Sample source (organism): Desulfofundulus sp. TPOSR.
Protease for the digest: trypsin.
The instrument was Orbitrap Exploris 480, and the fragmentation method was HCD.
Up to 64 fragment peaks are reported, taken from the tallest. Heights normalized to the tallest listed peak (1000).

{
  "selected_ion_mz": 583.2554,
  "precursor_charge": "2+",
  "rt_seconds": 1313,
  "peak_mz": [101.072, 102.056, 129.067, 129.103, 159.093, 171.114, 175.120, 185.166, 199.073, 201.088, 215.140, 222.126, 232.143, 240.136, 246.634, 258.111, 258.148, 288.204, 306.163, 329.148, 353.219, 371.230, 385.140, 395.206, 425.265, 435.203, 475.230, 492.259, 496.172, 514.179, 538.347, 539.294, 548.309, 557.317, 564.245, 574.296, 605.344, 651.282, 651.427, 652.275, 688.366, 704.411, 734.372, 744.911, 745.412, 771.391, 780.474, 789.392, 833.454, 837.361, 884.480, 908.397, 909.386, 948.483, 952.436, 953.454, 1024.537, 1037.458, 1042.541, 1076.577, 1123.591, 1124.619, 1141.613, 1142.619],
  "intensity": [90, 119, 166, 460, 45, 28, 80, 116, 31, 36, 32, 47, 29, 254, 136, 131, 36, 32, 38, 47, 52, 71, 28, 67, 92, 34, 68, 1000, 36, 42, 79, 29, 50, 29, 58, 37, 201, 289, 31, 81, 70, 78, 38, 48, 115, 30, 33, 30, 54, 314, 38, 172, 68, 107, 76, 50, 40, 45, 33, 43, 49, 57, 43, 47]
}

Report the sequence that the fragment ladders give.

The neutral mass calculated from the precursor m/z 583.2554 and charge 2+ is 1164.496 Da.

y series, C-terminal residue first, counted from water plus a proton (19.018):
y1 175.120: +156.102 = R
y2 306.163: +131.043 = M
y3 435.203: +129.040 = E
y4 564.245: +129.042 = E
y5 651.282: +87.037 = S
y6 837.361: +186.079 = W
y7 908.397: +71.036 = A
Step from the last y ion to MH+: 257.11 = a mass that would fit A + W, or E + Q

b ladder (N-terminus first), start = proton (1.007):
b? 129.067: +128.060 = a mass that would fit Q, or A + G
b? 258.111: +129.044 = E
b? 329.148: +71.037 = A

From these steps alone: <gap 128.060>EAWSEEMR.

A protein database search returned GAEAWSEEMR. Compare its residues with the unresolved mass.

128.060 Da is GA, whose residues add up to 128.059.
Calculated mass 1164.487 Da; observed 1164.496 Da.

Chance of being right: 0.99
Labelled peaks:
y1 +R: 175.120
y2 +M: 306.163
y3 +E: 435.203
y4 +E: 564.245
y5 +S: 651.282
y6 +W: 837.361
y7 +A: 908.397
b2 +GA: 129.067
b3 +E: 258.111
b4 +A: 329.148
a2: 101.072
Imm-E: 102.056
Imm-W: 159.093